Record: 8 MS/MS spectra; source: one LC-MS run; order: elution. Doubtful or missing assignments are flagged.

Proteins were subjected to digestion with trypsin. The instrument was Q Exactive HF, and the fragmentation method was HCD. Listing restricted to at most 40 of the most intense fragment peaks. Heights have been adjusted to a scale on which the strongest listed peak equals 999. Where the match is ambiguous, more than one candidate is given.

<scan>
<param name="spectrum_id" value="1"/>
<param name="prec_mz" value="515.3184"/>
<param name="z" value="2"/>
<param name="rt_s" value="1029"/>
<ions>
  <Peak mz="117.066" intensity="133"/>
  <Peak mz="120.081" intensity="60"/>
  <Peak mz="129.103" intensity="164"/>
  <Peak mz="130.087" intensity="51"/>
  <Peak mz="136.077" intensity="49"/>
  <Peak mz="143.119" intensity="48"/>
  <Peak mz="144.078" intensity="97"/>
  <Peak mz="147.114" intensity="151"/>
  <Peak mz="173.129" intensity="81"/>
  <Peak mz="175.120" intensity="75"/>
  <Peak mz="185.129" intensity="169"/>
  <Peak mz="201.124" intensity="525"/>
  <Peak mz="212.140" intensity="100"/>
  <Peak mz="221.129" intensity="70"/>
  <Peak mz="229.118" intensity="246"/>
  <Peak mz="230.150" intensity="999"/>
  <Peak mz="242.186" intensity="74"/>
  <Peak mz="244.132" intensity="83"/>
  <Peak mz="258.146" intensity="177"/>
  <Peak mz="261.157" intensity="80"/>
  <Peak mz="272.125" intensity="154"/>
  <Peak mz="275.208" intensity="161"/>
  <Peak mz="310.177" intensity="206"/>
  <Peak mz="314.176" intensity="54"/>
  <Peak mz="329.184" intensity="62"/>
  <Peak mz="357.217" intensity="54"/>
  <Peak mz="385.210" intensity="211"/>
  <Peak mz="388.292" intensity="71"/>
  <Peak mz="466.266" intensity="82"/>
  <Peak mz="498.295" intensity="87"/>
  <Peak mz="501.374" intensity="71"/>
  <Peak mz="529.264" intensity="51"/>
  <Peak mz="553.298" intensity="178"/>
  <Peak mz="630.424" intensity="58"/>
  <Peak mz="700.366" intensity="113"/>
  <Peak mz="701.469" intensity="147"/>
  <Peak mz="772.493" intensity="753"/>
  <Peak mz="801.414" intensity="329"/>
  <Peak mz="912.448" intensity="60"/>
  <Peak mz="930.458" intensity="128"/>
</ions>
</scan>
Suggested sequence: [Carbamidomethyl]-SIAAEIIKK, 65%
What each peak is:
117.066  a1
129.103  y1-H2O
130.087  y1-NH3
147.114  y1
185.129  int IA
230.150  a2
242.186  int IK
258.146  b2
272.125  int AAE
275.208  y2
329.184  b3
385.210  int IAAE
388.292  y3
501.374  y4
529.264  b5
630.424  y5
701.469  y6
772.493  y7

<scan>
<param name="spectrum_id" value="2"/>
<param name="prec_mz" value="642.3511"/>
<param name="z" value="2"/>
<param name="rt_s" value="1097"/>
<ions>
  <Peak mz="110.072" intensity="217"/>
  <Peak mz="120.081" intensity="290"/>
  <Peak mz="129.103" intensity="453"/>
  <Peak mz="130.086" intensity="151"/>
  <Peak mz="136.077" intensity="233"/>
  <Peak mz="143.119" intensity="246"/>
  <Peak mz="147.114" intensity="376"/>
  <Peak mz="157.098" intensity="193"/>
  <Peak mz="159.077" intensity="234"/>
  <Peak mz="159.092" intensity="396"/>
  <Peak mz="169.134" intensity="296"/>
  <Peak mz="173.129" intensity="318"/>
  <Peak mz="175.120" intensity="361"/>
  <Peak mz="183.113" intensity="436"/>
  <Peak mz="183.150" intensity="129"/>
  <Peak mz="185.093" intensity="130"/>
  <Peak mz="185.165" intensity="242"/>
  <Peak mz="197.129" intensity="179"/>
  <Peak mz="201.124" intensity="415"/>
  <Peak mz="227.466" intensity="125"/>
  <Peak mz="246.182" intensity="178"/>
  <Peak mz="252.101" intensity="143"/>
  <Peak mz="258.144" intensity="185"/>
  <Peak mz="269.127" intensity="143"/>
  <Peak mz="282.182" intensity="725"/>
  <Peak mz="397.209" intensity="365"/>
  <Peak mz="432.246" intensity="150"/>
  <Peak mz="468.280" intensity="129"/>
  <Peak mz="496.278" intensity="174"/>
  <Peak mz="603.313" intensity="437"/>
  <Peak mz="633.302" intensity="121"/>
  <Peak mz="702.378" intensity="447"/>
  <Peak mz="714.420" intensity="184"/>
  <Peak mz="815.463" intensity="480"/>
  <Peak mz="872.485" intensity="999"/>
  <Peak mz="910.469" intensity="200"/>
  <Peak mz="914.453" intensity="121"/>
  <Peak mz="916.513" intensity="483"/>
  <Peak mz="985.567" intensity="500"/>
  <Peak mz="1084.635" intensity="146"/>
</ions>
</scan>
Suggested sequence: NGPVTLVGNE[Carbamidomethyl]VK, 90%
PTMs: carbamidomethylation on E10; Monoisotopic mass: 1282.6881 Da; Bond coverage: 8 of 11
What each peak is:
129.103  y1-H2O
130.086  y1-NH3
147.114  y1
246.182  y2
252.101  b3-NH3
269.127  b3
432.246  y3
603.313  y5
702.378  y6
815.463  y7
916.513  y8

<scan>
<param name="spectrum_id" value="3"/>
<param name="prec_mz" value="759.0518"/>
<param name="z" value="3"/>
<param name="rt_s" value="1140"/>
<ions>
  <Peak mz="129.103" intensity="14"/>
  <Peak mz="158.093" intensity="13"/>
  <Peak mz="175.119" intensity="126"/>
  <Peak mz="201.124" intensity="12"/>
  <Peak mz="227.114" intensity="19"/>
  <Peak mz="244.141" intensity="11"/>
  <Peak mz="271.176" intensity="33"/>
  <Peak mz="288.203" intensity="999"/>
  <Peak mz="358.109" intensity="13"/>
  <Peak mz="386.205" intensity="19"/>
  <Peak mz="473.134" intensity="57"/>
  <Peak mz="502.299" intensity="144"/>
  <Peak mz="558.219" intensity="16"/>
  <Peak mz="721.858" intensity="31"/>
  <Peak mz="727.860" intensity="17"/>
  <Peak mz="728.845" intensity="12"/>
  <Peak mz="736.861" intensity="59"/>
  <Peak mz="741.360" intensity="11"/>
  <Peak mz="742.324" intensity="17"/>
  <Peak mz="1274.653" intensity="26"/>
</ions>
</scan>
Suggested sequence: GNKVEIVQGEAYFVD[Carbamidomethyl]AHSVR, 20%; alternatively GNKVEIVQGEAYFVDAH[Carbamidomethyl]SVR, 20%
What each peak is for the first candidate:
158.093  y1-NH3
175.119  y1
741.360  y6

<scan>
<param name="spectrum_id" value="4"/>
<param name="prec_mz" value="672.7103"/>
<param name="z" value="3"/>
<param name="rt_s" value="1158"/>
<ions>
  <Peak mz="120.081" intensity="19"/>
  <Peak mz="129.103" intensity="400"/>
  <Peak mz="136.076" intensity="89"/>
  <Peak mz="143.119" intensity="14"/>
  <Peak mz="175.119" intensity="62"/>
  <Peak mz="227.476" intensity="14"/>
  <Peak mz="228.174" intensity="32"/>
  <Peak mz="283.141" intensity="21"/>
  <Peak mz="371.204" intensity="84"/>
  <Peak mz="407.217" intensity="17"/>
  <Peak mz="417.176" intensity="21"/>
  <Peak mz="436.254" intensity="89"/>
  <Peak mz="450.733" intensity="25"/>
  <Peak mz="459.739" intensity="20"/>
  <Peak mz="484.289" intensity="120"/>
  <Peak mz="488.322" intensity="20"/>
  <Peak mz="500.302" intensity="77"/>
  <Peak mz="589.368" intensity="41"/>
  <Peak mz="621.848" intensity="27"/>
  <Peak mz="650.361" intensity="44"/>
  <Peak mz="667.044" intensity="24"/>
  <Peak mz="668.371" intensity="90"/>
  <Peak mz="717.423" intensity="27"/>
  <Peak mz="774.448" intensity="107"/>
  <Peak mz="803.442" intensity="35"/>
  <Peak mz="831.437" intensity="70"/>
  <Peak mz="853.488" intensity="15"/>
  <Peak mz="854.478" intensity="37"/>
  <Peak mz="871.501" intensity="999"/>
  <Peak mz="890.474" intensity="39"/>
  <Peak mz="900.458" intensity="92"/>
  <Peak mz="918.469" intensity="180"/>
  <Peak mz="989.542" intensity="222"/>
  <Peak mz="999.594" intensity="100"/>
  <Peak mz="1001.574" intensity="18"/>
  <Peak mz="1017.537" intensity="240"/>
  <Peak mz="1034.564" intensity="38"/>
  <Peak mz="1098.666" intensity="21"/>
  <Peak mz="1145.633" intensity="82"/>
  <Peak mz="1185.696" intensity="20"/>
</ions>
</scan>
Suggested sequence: RVDIP[Oxidation]SFSVKPGQTISLR, 55%
What each peak is:
120.081  imm F
175.119  y1
283.141  int PGQ
371.204  b3
407.217  b7-H2O(2+)
436.254  y8(2+)
450.733  b8-H2O(2+)
459.739  b8(2+)
484.289  b4
488.322  y4
500.302  y9(2+)
589.368  y5
621.848  b11(2+)
650.361  b12(2+)
667.044  precursor-NH3(3+)
717.423  y6
774.448  y7
803.442  a7
831.437  b7
853.488  y8-H2O
854.478  y8-NH3
871.501  y8
890.474  a8
900.458  b8-H2O
918.469  b8
989.542  a9
999.594  y9
1017.537  b9
1098.666  y10
1145.633  b10
1185.696  y11

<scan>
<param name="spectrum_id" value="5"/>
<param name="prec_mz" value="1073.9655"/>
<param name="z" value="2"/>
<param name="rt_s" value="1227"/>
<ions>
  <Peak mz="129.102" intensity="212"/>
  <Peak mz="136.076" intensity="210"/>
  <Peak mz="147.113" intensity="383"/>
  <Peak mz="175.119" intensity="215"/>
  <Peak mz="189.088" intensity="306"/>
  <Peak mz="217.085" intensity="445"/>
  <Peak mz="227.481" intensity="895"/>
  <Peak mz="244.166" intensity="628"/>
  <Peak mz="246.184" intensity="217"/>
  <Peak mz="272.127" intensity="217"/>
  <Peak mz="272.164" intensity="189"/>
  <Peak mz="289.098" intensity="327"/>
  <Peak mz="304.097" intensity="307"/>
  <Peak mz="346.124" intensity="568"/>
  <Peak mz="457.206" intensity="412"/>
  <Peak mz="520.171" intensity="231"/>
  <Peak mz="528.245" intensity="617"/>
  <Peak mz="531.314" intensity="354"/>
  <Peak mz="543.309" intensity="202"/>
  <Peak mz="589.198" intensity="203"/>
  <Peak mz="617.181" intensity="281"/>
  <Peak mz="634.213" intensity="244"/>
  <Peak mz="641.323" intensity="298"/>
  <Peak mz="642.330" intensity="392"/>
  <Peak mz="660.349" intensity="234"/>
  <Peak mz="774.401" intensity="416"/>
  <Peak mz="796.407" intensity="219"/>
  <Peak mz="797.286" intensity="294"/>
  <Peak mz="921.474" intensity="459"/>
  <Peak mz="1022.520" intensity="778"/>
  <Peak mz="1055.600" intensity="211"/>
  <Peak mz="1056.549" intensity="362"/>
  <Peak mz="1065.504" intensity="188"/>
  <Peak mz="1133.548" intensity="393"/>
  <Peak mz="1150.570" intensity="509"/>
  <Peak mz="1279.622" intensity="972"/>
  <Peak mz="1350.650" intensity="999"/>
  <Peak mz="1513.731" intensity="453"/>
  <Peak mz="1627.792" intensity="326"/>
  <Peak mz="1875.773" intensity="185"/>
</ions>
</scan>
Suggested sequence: no peptide assigned

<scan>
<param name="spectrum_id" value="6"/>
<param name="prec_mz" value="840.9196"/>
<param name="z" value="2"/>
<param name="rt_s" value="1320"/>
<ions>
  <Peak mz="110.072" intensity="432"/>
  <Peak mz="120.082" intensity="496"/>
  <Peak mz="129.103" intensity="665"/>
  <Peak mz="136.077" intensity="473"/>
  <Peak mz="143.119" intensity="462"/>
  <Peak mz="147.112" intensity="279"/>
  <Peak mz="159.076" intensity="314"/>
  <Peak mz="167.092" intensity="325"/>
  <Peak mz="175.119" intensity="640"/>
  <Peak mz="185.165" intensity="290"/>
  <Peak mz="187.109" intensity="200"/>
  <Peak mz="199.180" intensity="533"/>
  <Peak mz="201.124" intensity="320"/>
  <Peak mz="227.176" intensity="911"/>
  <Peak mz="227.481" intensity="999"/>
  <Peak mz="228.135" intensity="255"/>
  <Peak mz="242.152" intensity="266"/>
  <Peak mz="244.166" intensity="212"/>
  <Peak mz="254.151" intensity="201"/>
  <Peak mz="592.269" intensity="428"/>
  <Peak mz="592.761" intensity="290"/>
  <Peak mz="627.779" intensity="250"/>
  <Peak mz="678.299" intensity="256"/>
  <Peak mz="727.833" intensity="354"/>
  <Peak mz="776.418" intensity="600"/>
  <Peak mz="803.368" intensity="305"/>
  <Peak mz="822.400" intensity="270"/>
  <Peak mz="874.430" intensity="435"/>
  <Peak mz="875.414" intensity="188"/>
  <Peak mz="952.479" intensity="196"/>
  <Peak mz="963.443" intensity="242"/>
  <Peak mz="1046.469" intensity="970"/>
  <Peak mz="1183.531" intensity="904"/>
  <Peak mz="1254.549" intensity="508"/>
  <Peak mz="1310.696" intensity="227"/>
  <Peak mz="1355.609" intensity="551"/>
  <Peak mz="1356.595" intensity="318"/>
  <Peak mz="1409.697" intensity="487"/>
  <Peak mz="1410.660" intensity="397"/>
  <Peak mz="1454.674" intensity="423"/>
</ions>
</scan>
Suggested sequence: ILVTAHD[Carbamidomethyl]AFNYFGR, 40%
What each peak is:
110.072  imm H
120.082  imm F
136.077  imm Y
175.119  y1
199.180  a2
201.124  int VT
227.176  b2
592.269  y9(2+)
627.779  y10(2+)
678.299  y11(2+)
727.833  y12(2+)
803.368  y6
874.430  y7
1046.469  y8
1183.531  y9
1254.549  y10
1355.609  y11
1454.674  y12

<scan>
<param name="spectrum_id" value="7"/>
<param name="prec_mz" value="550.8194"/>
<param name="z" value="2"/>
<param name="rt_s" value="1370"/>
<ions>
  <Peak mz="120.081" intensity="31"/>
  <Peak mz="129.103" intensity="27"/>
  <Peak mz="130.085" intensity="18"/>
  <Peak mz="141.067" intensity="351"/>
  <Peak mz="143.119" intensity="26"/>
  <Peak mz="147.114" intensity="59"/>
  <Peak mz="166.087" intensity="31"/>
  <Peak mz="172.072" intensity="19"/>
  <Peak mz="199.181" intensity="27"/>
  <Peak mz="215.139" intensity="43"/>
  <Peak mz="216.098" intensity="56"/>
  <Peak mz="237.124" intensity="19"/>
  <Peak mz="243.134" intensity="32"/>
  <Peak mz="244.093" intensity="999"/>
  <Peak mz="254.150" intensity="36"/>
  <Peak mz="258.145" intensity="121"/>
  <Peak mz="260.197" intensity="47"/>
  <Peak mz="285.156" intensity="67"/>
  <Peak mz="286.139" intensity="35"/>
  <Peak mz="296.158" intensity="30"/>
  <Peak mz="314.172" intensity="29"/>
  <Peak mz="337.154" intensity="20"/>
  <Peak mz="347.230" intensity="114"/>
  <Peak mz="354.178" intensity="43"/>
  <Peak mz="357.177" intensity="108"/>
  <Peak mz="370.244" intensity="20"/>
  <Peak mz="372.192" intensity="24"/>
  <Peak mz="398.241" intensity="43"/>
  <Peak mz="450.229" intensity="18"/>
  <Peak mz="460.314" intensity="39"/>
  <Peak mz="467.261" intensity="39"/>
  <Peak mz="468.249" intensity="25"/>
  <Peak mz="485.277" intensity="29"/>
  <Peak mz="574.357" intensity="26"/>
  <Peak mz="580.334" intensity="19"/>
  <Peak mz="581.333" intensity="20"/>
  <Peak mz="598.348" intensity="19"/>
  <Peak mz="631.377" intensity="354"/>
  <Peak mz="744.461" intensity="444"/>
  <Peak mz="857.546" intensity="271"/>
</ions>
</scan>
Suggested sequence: AD[Carbamidomethyl]ILGNISLK, 40%; alternatively [Carbamidomethyl]-ADILGNISLK, 35%
What each peak is for the first candidate:
129.103  y1-H2O
130.085  y1-NH3
147.114  y1
172.072  int GN
216.098  a2
244.093  b2
258.145  int D[Carbamidomethyl]I-CO
260.197  y2
285.156  int LGN
286.139  int D[Carbamidomethyl]I
347.230  y3
357.177  b3
398.241  int ILGN
460.314  y4
574.357  y5
631.377  y6
744.461  y7
857.546  y8

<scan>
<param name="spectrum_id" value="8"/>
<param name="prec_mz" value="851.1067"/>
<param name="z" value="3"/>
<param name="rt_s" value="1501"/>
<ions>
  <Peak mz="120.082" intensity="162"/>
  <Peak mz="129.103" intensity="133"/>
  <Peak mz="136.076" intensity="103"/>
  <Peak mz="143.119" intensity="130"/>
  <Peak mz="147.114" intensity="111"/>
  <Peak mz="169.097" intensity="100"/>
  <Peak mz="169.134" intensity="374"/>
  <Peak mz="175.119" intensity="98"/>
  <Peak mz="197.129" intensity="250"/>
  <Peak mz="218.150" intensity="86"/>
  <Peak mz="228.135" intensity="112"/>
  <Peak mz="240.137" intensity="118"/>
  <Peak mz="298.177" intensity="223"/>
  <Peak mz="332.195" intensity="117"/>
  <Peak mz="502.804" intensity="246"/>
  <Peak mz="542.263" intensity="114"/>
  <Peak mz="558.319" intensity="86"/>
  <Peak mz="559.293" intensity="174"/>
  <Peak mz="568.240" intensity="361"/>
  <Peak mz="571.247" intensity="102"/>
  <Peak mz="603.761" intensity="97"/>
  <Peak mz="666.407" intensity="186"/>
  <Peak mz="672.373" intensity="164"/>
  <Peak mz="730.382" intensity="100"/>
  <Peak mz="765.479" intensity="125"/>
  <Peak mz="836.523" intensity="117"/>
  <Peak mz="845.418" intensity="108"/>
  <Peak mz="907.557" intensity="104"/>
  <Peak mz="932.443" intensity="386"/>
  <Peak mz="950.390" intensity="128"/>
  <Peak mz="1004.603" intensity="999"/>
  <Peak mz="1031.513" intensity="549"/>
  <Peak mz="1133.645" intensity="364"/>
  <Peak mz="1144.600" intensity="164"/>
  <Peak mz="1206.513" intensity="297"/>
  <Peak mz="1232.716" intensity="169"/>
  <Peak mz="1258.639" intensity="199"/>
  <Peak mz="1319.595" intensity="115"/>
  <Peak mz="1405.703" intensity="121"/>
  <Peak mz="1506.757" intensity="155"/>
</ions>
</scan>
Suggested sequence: [Carbamyl]-MPEGLSYEQGALVEPAAVALHAVR, 30%
What each peak is:
136.076  imm Y
169.097  int PA
175.119  y1
240.137  int PAA
502.804  y10(2+)
558.319  y11-H2O(2+)
666.407  y6
765.479  y7
836.523  y8
907.557  y9
950.390  b8
1004.603  y10
1133.645  y11
1206.513  b11
1232.716  y12
1319.595  b12